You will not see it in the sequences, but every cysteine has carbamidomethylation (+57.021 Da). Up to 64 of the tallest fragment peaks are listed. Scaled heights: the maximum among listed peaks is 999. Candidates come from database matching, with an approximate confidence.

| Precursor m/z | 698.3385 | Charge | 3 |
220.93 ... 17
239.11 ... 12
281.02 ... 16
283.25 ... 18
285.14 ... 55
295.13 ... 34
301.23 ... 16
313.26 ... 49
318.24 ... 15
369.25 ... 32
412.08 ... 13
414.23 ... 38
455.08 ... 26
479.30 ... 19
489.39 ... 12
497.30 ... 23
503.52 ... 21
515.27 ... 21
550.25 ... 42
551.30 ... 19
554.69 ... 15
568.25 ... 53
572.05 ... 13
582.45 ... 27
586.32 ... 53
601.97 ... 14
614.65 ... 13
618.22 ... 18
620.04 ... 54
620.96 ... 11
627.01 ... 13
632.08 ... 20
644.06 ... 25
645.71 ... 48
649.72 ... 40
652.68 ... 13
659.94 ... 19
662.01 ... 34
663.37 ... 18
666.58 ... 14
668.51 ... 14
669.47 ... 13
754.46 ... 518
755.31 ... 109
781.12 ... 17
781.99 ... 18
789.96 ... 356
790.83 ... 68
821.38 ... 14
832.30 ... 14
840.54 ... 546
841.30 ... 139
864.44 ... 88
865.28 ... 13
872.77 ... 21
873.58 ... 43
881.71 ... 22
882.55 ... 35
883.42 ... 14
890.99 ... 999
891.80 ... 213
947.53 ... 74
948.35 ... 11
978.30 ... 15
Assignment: AGAITTAPNESSGDLKFDGNK
Confidence: probable
Modified residues: none; Elemental formula: C88H141N25O34; Matched intensity: 62%; Source protein: Outer membrane protein OprG (oprG, Q88QI8); Location: 32-52; Protein's organism: Pseudomonas putida; Order not shown by the fragments: A1-A3, P8-K21
Fragment matches:
754.46	y14^2
789.96	y15^2
840.54	y16^2
890.99	y17^2
947.53	y18^2
313.26	b4
414.23	b5
515.27	b6
586.32	b7
295.13	b4-H2O
568.25	b7-H2O

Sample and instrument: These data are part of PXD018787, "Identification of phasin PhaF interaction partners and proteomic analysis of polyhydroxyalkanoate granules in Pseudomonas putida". The origin of the sample is Pseudomonas putida KT2440. The study identifies proteins interacting with the PHA granule phasin PhaF in Pseudomonas putida KT2440 by His6-PhaF pull-down compared with no-bait controls on Ni-Sepharose. Separately, the PHA granule-associated proteome was determined using granules isolated by glycerol or sucrose gradient methods from cells grown under nitrogen-limited, PHA-accumulating conditions. Pull-down eluates or isolated PHA granules run briefly on SDS-PAGE, two gel slices trypsin-digested; nanoLC on Acclaim PepMap C18 (110 min gradient), LTQ-Orbitrap Velos positive mode, top-15 CID. Cleaved with trypsin. Acquisition: CID on LTQ Orbitrap Velos. Low-resolution MS/MS; allow 0.5 m/z on fragment masses.